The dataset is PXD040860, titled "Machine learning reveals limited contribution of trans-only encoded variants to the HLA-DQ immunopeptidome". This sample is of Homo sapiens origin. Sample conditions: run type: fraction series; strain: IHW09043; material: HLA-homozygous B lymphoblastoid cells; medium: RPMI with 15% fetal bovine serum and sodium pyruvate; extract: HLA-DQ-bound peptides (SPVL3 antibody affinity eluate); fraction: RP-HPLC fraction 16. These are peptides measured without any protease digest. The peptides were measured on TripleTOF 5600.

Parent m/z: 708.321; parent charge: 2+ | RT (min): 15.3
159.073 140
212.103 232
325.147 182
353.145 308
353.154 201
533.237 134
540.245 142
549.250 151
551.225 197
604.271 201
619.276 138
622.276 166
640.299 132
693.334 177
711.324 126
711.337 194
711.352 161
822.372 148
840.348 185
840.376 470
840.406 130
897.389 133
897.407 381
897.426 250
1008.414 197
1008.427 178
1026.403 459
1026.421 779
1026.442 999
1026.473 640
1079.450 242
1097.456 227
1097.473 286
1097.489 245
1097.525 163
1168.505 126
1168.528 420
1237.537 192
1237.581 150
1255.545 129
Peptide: EPGSPTAAEGEAASAA [0.99]
Modified residues: none
Molecular formula: C57H90N16O26
Cleavages seen: 8 of 15
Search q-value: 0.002
Species: Homo sapiens
Precursor neutral mass: 1414.627 Da
What each peak is:
b7: 640.30
b8: 711.34
b9: 840.38
b10: 897.39
b11: 1026.44
b12: 1097.47
b13: 1168.51
b14: 1255.55
b4-18: 353.15
b7-18: 622.28
b8-18: 693.33
b9-18: 822.37
b11-18: 1008.43
b12-18: 1079.45
b14-18: 1237.54
int. AS: 159.07